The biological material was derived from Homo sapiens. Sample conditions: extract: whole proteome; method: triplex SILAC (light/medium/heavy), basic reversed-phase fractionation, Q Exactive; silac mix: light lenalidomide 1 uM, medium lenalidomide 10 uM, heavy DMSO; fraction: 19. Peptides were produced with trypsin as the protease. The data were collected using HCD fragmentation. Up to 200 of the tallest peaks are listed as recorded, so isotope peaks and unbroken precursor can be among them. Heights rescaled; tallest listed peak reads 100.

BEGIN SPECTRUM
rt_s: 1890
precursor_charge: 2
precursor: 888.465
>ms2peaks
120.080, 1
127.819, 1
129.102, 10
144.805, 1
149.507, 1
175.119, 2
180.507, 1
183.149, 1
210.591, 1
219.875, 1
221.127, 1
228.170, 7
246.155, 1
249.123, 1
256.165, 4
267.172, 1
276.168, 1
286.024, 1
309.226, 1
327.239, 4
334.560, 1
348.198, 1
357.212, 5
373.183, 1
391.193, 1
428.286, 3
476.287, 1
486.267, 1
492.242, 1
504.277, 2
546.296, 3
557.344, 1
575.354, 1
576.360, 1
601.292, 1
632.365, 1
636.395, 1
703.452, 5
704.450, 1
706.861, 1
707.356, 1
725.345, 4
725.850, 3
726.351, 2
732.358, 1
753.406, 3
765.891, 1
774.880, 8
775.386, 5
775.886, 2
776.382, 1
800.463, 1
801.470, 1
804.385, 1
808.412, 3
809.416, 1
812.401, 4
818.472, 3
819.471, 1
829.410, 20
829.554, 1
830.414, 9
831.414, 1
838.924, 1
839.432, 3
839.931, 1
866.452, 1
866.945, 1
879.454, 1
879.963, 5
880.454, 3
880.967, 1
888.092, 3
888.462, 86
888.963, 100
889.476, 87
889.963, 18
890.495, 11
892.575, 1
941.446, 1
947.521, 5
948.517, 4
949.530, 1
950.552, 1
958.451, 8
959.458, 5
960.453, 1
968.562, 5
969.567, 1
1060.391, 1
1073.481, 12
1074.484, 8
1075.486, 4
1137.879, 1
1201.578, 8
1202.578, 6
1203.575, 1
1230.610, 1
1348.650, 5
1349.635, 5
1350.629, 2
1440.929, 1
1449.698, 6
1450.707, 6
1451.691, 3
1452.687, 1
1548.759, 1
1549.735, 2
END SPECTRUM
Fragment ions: 120.080: F immonium, 175.119: y1, 221.127: int. TF-CO, 228.170: b2, 246.155: y2, 249.123: int. TF, 276.168: int. FK, 309.226: b3-H2O, 327.239: b3, 391.193: int. FKD, 428.286: b4, 476.287: int. KVTF, 492.242: int. TFKD, 546.296: y6, 557.344: b5-H2O, 575.354: b5, 576.360: b5 13C, 601.292: y12 2+, 703.452: b6, 704.450: b6 13C, 707.356: b14-H2O 2+, 725.345: y14 2+, 725.850: y14 2+ 13C, 726.351: y14 2+ 13C2, 732.358: y8, 765.891: b15 2+, 774.880: y15 2+, 775.386: y15 2+ 13C, 775.886: y15 2+ 13C2, 776.382: y15 2+ 13C3, 800.463: b7-H2O, 801.470: b7-H2O 13C, 812.401: y9-NH3, 818.472: b7, 819.471: b7 13C, 829.410: y9, 830.414: y9 13C, 831.414: y9 13C2, 838.924: y16 2+, 879.454: precursor-H2O 2+, 879.963: precursor-NH3 2+, 888.462: precursor 2+, 888.963: precursor 2+ 13C, 941.446: y10-NH3, 947.521: b8, 948.517: b8 13C, 958.451: y10, 959.458: y10 13C, 1073.481: y11, 1074.484: y11 13C, 1075.486: y11 13C2, 1201.578: y12, 1202.578: y12 13C, 1203.575: y12 13C2, 1230.610: b11, 1348.650: y13, 1449.698: y14, 1450.707: y14 13C, 1548.759: y15
Call: VKVTFKDEPGEGSGVAR
Certainty: secure, 99%
Lower-ranked matches: none found
PTMs: none; Formula: C77H126N22O26; Monoisotopic mass: 1774.9214 Da; Bonds covered: 12 of 16; Protein: E3 ubiquitin-protein ligase UBR5 (UBR5, O95071); Residues: 2277-2293; Protein's organism: Homo sapiens; Precursor neutral mass: 1774.915 Da; Residues the ladder does not order: G10-E11, G12-V15